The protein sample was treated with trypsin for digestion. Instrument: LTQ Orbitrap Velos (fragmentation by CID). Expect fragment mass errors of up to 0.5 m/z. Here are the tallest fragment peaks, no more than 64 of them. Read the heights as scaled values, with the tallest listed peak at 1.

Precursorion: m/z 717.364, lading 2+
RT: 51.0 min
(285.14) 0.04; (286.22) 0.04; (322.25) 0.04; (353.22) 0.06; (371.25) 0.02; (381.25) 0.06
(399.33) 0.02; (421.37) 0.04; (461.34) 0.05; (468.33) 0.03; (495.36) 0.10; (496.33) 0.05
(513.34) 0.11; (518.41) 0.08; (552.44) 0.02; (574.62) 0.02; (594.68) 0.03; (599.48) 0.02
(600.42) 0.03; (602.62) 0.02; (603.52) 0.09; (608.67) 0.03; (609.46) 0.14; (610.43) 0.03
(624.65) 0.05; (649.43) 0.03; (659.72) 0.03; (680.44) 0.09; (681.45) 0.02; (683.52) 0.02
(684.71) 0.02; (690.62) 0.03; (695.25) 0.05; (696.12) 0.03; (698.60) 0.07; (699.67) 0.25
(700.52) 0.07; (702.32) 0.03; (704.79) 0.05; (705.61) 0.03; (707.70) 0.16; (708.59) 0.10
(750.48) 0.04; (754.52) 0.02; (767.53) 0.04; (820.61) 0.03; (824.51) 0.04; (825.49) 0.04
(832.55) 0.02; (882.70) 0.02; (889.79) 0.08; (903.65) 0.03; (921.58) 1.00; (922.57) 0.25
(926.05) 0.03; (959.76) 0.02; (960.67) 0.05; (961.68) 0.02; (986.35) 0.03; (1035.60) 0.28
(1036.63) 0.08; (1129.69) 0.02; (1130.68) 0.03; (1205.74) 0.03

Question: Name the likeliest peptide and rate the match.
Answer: EVGLNPGSAGMVFR
Chance of being right: 0.99

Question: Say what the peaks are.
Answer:
322.25 y2
371.25 a4
381.25 b4-H2O
399.33 b4
421.37 y3
461.34 y9 2+
495.36 b5-H2O
513.34 b5
552.44 y4
603.52 y12 2+
609.46 y5
610.43 b6
649.43 b7-H2O
680.44 y6
681.45 y6 isotope
750.48 y7-NH3
754.52 b8
767.53 y7
824.51 y8
921.58 y9
922.57 y9 isotope
1035.60 y10
1036.63 y10 isotope
1130.68 y11-H2O
1205.74 y12

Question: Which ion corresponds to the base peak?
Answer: That's y9 at m/z 921.58, in other words the last 9 residues (PGSAGMVFR), charge 1+.

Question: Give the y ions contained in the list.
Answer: y2, y3, y4, y5, y6, y7, y8, y9, y10 and y12.

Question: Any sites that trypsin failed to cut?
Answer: Missed sites: 0.

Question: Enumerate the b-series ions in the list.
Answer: b4, b5, b6 and b8.